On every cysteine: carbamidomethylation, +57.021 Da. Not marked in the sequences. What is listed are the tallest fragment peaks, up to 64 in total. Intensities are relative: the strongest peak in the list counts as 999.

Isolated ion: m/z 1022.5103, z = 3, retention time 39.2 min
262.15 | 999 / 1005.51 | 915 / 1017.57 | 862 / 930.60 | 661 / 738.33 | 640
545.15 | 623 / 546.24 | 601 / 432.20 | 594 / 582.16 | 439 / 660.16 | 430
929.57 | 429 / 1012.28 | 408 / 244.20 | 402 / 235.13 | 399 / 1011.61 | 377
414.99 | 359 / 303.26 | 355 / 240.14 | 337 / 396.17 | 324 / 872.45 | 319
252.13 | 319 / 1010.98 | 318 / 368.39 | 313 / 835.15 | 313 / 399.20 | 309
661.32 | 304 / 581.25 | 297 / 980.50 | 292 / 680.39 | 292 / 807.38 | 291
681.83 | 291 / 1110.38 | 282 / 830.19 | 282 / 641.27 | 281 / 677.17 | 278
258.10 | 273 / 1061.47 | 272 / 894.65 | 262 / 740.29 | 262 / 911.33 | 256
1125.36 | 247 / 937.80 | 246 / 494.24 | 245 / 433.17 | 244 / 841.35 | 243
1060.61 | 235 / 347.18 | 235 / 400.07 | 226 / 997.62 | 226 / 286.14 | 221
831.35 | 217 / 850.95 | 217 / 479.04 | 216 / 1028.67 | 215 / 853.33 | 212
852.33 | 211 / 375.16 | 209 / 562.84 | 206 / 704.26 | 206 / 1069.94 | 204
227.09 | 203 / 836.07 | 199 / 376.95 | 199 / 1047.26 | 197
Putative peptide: QEKPHTHYAGFTPEHNYVVAVDLGIDK
Estimated probability: 90%
Monoisotopic mass: 3064.5043 Da
Precursor error: +1.6 ppm
Intensity explained: 22%
Bonds covered: 10 of 26
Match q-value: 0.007
Taxon: Bacillus subtilis
Interpreted peaks: 258.10 b2, 262.15 y2, 375.16 y3, 432.20 y4, 545.15 y5, 660.16 y6, 704.26 b6-17, 835.15 y15^2, 841.35 b7-17 or b22^3, 929.57 y9, 937.80 b16^2, 1028.67 y10

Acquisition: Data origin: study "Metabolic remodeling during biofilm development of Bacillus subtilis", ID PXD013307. Species of origin: Bacillus subtilis subsp. subtilis NCIB 3610 = ATCC 6051 = DSM 10. Recorded for this sample: strain: NCIB 3610; material: pellicle biofilm cells; time: 32 h. The protease used was trypsin. Fragmentation by HCD. Low-resolution MS/MS; allow 0.5 m/z on fragment masses.